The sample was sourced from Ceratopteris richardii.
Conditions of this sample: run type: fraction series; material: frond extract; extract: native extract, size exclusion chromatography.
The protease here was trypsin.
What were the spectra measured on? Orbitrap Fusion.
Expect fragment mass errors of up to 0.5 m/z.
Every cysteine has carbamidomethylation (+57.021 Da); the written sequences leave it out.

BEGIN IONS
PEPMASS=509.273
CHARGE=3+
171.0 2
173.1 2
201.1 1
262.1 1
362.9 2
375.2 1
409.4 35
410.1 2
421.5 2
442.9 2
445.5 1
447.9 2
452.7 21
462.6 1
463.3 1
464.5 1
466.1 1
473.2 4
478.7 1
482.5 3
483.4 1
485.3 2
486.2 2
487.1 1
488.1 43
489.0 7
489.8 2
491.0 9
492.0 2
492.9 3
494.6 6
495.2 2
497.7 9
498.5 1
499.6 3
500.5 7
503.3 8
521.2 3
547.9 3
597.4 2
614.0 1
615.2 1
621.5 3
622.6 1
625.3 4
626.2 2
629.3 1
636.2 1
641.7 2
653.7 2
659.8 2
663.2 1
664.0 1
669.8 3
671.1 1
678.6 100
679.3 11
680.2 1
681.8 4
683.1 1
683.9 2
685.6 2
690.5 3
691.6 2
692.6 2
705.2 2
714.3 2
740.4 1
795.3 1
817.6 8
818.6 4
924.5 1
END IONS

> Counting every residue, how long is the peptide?
The peptide is 14 residues long.

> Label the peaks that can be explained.
362.9 y6++ | 452.7 y12+++ | 547.9 y10++ | 621.5 y11++ | 625.3 y5 | 678.6 y12++ | 690.5 b13++ | 714.3 b7-NH3

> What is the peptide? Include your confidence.
GINM(ox)AVEAVVEHLK
Probability: 0.99

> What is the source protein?
Uncharacterized protein (KP509_20G020600, A0A8T2SFS1), residues 174 to 187 (other genes whose proteins hold it: 1).